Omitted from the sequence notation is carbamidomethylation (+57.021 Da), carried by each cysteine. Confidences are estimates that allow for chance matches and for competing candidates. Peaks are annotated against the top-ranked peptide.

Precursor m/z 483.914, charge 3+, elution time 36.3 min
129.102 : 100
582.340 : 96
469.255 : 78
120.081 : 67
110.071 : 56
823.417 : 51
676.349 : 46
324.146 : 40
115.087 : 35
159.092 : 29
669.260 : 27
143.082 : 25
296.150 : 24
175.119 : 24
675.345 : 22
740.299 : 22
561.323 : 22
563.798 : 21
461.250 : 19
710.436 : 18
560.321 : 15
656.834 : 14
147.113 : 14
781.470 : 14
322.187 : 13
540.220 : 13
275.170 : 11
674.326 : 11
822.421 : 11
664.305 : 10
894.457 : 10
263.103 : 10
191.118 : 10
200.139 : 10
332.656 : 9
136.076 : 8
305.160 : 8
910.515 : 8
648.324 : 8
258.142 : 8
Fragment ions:
m/z 175.119: y1
m/z 322.187: y2
m/z 469.255: y3
m/z 582.340: y4
m/z 710.436: y5
m/z 781.470: y6
m/z 910.515: y7
m/z 563.798: y9(2+)
m/z 656.834: y10(2+)
m/z 324.146: b2
m/z 540.220: b4
m/z 669.260: b5
m/z 740.299: b6
m/z 305.160: y2-17
m/z 648.324: y10-17(2+)
m/z 296.150: a2
m/z 200.139: int. AK
m/z 110.071: imm(H)
m/z 120.081: imm(F)
m/z 159.092: imm(W)
Candidate: HWSEEAKIFFR - 0.99
PTMs: none | Elemental formula: C69H96N18O17 | Theoretical neutral mass: 1448.7201 Da | Bonds covered: 9 of 10 | Order not shown by the fragments: S3-E4

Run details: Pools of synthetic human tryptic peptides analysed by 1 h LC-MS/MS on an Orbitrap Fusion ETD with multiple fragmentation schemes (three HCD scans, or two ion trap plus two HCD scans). Experimental condition: run type: standard. Peptides were fragmented with HCD. Source: synthetic peptides.